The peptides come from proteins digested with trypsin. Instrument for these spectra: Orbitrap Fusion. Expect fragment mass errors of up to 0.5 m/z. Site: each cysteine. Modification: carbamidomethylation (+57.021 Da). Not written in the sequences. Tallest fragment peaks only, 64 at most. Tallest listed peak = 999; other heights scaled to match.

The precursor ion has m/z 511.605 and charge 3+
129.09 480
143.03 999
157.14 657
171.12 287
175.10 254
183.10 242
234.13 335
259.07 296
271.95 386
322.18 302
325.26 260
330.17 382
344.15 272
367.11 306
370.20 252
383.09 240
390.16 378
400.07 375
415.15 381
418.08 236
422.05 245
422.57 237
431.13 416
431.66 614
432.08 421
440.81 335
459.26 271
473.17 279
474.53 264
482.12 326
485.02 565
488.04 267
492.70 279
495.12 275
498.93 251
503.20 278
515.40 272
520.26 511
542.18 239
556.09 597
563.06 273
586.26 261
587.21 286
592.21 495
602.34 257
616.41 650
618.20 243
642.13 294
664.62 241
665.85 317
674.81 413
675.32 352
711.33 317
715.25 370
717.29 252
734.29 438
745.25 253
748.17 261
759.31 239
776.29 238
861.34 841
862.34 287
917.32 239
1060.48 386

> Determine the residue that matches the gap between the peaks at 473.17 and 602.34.
Gap of 129.17 observed, consistent with residue mass 129.04 for glutamate (E).

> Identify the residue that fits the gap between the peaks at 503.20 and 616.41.
The interval measures 113.21 and matches leucine or isoleucine (L/I), residue mass 113.08.

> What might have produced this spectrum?
AICKEEADLIKDK [firm]

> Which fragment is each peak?
y1-18 129.09
a2 157.14
y3 390.16
b8^2+ 459.26
b4 473.17
y12^3+ 488.04
y4 503.20
b5 602.34
y5 616.41
y11^2+ 674.81
b8 917.32
y9 1060.48

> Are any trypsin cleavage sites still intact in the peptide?
The enzyme failed to cut after K4 and K11, giving a count of 2.

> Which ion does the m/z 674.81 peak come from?
The ion y11^2+ accounts for m/z 674.81: the last 11 residues (CKEEADLIKDK), charge 2+.

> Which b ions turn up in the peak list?
b4, b5 and b8.